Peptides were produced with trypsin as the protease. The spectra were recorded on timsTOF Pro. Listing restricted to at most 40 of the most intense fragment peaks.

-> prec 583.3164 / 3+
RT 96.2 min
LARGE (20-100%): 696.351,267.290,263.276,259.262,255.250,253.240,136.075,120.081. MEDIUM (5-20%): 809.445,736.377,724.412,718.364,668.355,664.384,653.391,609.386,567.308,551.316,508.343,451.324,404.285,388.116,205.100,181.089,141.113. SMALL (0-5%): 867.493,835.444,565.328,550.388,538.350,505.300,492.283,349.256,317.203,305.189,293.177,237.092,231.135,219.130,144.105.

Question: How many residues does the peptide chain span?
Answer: 10 amino acid residues.

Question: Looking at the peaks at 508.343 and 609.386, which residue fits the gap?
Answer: The gap equals 101.043 and corresponds to threonine (T), which has a residue mass of 101.048.

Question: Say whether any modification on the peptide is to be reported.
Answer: The answer is yes: a TMTpro tag on the N-terminus and a TMTpro tag on K10.

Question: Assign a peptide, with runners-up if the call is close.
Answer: [TMTpro]-FDEISQDTGK[TMTpro]
Conf.: 0.99

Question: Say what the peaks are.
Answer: y1 451.324, y2 508.343, y3 609.386, y4 724.412, b2 567.308, b3 696.351, b4 809.445, y5-NH3 835.444, a3 668.355, imm(F) 120.081

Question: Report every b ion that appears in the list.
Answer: b2, b3 and b4.

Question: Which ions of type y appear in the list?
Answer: y1, y2, y3 and y4.